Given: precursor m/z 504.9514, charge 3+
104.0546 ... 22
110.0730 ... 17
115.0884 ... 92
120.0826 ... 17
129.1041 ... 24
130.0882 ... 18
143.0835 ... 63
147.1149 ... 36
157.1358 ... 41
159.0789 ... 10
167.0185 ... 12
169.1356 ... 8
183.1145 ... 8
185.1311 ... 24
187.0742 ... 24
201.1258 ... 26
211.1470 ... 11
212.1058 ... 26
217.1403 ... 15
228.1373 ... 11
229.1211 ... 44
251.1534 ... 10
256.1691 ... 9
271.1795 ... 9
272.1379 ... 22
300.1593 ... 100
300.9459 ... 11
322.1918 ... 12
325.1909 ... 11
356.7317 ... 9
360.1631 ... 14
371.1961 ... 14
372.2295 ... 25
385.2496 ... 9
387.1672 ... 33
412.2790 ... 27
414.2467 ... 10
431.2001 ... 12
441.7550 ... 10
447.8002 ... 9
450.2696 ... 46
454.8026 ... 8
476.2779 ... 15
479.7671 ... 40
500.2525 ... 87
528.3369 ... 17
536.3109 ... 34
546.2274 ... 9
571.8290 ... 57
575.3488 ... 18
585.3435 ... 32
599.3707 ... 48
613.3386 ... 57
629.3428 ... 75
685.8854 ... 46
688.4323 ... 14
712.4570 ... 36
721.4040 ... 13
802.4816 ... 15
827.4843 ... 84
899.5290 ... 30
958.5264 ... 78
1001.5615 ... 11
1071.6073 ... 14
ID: AALDALMDIARPQK
Est. probability: 99%
Modified residues: none | Molecular formula: C65H113N19O20S | Calculated monoisotopic mass: 1511.8130 Da | Intensity explained: 65% | Bond coverage: 12 of 13 | From protein: Bifunctional protein PyrR (pyrR, A0A4R9CFH5) | Precursor neutral mass: 1511.832 Da
Annotated peaks: imm M at 104.0546; a2 at 115.0884; y1-H2O at 129.1041; y1-NH3 at 130.0882; b2 at 143.0835; y1 at 147.1149; internal AL-CO at 157.1358; internal DA-CO at 159.0789; internal AL at 185.1311; internal DA at 187.0742; internal LD-CO at 201.1258; internal LD at 229.1211; b3 at 256.1691; internal ALD at 300.1593; y6^2 at 356.7317; internal LMD at 360.1631; b4 at 371.1961; y3 at 372.2295; y7^2 at 414.2467; internal DALM at 431.2001; y8^2 at 479.7671; y4 at 528.3369; y9^2 at 536.3109; y10^2 at 571.8290; y5 at 599.3707; y11^2 at 629.3428; y12^2 at 685.8854; y6 at 712.4570; y13^2 at 721.4040; y7 at 827.4843; y8 at 958.5264; y9 at 1071.6073

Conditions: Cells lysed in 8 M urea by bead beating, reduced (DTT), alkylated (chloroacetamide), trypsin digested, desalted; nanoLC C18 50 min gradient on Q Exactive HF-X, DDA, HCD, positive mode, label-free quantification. Recorded for this sample: material: bacterial cells; medium: meat simulation medium; time: exponential growth phase. Protein cleavage by trypsin. Peptides were fragmented with HCD and the spectra were recorded on Q Exactive HF-X.